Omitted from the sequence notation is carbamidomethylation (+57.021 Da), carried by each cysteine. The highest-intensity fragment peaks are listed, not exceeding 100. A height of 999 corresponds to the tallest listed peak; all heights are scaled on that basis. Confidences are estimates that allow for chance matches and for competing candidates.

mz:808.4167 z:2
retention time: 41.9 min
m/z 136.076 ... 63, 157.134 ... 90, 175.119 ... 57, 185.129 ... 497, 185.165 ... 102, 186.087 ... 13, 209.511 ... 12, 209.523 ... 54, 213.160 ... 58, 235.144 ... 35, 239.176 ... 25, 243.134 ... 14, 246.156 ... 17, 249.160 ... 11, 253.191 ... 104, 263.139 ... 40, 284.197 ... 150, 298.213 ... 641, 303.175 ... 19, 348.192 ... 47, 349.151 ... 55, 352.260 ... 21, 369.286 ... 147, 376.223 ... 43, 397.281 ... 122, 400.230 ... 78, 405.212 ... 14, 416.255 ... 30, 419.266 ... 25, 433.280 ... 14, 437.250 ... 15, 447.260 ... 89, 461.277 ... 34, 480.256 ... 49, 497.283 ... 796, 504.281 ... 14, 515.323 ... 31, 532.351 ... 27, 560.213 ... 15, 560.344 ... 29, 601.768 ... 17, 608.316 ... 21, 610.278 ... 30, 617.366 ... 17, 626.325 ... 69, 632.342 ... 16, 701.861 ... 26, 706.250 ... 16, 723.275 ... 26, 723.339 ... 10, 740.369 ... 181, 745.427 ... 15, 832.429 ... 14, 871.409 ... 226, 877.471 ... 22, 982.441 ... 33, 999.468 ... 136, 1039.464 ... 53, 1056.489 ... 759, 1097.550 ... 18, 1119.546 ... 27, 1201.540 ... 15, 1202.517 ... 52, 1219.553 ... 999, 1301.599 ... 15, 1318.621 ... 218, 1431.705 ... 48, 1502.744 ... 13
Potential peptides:
- IALVYGQMNEPPGAR, probability 0.99
Molecular formula: C71H114N20O21S; Calculated mass: 1614.8188 Da; Source protein: ATP synthase subunit beta (atpD, P26527); Neutral mass: 1614.819 Da
Peak identities: 136.076 Y immonium; 157.134 a2; 175.119 y1; 185.129 b2; 185.165 int. LV-CO; 186.087 int. GQ; 213.160 int. LV; 235.144 int. VY-CO; 246.156 y2; 263.139 int. VY; 284.197 int. ALV; 298.213 b3; 303.175 y3; 349.151 int. YGQ; 369.286 a4; 376.223 int. LVY; 397.281 b4; 400.230 y4; 447.260 int. ALVY; 480.256 y5-NH3; 497.283 y5; 532.351 a5; 560.344 b5; 601.768 y11-NH3²⁺; 608.316 y6-H2O; 610.278 y11²⁺; 617.366 b6; 626.325 y6; 723.339 y7-NH3; 740.369 y7; 745.427 b7; 871.409 y8; 982.441 y9-NH3; 999.468 y9; 1039.464 y10-NH3; 1056.489 y10; 1119.546 b10; 1201.540 y11-H2O; 1202.517 y11-NH3; 1219.553 y11; 1301.599 y12-NH3; 1318.621 y12; 1431.705 y13; 1502.744 y14

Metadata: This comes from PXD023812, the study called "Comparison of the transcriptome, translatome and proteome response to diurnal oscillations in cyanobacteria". The sample derives from Synechocystis sp. PCC 6803 substr. GT-I. Conditions of this sample: strain: PCC 6803 substrain GT-I; material: cells; medium: BG-11; setting: turbidostat photobioreactor, artificial day-night light regime, 7% CO2. Peptides were generated by digestion with trypsin. Spectra were acquired by HCD fragmentation; the instrument was Q Exactive HF.